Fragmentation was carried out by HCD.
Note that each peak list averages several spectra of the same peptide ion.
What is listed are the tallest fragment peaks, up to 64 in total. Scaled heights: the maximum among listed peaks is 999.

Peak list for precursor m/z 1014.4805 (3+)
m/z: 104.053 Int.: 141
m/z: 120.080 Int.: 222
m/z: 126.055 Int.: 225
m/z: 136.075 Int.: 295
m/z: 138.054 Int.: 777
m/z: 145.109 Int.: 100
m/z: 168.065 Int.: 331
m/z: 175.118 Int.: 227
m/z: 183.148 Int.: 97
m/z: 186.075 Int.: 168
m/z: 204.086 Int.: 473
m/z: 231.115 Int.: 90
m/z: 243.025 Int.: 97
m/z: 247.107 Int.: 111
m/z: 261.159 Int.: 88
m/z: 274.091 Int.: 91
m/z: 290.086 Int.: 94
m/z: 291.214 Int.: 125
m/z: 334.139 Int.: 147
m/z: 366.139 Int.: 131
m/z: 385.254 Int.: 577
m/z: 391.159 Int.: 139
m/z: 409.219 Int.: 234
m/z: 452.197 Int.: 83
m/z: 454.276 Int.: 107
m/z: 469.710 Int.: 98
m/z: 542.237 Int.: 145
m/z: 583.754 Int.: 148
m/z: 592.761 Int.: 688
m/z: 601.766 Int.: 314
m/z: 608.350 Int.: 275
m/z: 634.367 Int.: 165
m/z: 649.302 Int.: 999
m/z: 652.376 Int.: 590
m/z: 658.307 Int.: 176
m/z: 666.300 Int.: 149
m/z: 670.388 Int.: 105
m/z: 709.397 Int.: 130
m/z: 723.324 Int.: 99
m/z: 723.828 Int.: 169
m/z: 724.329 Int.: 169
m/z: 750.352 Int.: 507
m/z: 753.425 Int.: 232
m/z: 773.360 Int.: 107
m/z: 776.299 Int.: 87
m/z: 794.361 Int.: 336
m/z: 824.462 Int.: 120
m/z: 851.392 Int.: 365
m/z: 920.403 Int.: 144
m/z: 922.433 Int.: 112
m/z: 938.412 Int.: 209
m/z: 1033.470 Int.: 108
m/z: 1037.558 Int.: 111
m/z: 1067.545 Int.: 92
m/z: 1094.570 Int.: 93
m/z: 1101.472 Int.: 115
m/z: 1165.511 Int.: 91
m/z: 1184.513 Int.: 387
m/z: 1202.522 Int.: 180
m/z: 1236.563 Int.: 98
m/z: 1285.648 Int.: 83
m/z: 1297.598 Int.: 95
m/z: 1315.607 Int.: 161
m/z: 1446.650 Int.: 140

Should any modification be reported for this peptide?
Yes (an iTRAQ 4-plex tag on the N-terminus, carbamidomethylation on C4 and phosphorylation on S23).

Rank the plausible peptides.
[iTRAQ4plex]-YTPC[Carbamidomethyl]GAGSYTIMVLFADQATPTS[Phospho]PIR
Confidence in the match: 0.98
Next best: none found

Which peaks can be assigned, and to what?
104.053,immonium M
120.080,immonium F
136.075,immonium Y
145.109,whole tag
175.118,y1
231.115,int MV
261.159,int LF
334.139,int FAD
385.254,y3
409.219,b2
454.276,y4-H3PO4
652.376,y6-H3PO4
666.300,b4
723.324,b5
750.352,y6
753.425,y7-H3PO4
794.361,b6
824.462,y8-H3PO4
920.403,b8-H2O
922.433,y8
938.412,b8
1033.470,y9-NH3
1067.545,y10-H3PO4
1101.472,b9
1165.511,y10
1184.513,b10-H2O
1202.522,b10
1236.563,y11
1285.648,y12-H3PO4
1297.598,b11-H2O
1315.607,b11
1446.650,b12

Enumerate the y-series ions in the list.
y1, y3, y6, y8, y10 and y11.

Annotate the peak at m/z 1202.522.
Assignment for m/z 1202.522: b10, i.e. the first 10 residues (YTPCGAGSYT), charge 1+.

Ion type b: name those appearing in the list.
b2, b4, b5, b6, b8, b9, b10, b11 and b12.

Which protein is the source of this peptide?
Filamin-A (Flna, Q8BTM8), residues 838 to 863.